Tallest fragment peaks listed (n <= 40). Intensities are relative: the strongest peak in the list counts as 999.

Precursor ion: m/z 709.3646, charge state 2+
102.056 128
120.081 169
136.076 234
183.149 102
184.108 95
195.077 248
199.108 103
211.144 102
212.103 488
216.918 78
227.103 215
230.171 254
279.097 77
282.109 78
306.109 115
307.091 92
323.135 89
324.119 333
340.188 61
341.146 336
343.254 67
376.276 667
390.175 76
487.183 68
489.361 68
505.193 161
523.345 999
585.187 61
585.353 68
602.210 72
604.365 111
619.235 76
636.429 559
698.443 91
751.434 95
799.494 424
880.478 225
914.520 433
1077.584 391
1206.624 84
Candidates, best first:
1. NPEYDYLFK[TMT6plex], probability 99%
Modified residues: a TMT 6/10/11-plex tag on K9 | Chemical formula: C65[13C]4H97N12[15N]O19 | Monoisotopic mass: 1416.7128 Da | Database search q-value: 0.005 | Order not shown by the fragments: N1-P2
Annotation: {"102.056": "imm(E)", "120.081": "imm(F)", "136.076": "imm(Y)", "184.108": "a2", "195.077": "b2-NH3", "199.108": "int. PE-CO", "212.103": "b2", "227.103": "int. PE", "230.171": "whole tag", "279.097": "int. YD", "323.135": "b3-H2O", "324.119": "b3-NH3", "341.146": "b3", "376.276": "y1", "487.183": "b4-NH3", "505.193": "int. PEYD", "523.345": "y2", "602.210": "b5-NH3", "619.235": "b5", "636.429": "y3", "799.494": "y4", "914.520": "y5", "1077.584": "y6", "1206.624": "y7"}

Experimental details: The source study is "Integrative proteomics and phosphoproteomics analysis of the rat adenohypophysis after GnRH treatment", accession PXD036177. Species of origin: Rattus norvegicus. The sample: material: adenohypophysis; multiplexed conditions: negative control and GnRH (gonadorelin) treated. The digesting enzyme was trypsin. The peptide ions were fragmented by HCD; the mass spectrometer was Q Exactive HF.